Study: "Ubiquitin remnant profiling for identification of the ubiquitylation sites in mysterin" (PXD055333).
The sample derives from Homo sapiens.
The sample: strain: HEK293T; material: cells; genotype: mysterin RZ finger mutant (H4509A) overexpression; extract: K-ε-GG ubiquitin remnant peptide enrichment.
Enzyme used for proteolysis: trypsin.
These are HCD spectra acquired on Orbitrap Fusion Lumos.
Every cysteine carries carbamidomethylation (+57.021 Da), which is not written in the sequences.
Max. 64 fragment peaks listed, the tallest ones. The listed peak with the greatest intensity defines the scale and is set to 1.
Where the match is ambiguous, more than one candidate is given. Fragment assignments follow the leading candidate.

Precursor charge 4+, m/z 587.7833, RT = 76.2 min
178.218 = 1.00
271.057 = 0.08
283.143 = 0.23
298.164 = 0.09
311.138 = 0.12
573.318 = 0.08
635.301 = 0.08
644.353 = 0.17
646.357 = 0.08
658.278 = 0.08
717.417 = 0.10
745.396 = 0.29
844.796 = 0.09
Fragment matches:
ion	m/z
y5	573.318
y6 +A	644.353
y7 +T	745.396
b2 +YF	311.138
a2	283.143
Candidate peptides:
#1 YFFNK(gg)EGDFNNLTAAAFHK [weak, 60%]